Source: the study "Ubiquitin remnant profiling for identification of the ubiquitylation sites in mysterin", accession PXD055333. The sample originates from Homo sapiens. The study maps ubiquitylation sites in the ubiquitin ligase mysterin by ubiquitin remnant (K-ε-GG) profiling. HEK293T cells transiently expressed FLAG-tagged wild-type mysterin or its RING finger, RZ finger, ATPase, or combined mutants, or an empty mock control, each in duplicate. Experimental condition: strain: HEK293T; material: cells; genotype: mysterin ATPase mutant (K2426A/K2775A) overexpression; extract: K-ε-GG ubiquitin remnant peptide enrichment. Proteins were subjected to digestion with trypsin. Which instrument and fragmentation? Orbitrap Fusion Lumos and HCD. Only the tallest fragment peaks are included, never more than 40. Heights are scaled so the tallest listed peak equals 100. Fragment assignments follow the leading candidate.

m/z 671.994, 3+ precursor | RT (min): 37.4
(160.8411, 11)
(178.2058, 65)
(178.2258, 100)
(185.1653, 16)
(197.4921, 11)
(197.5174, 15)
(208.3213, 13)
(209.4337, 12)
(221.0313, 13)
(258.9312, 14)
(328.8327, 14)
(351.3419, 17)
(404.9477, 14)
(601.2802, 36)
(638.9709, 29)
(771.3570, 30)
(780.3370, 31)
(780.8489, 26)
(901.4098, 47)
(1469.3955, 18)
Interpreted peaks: a2 (185.1653), y15 3+ (601.2802), y16 3+ (638.9709), y6 (771.3570), y14 2+ (780.3370), y15 2+ (901.4098)
Match: VLK[+114.0429]GNTAEGC[+57.0215]VHETQEK (possible, 60%) or another sequence or form (possible, 40%)
Measured neutral mass: 2012.960 Da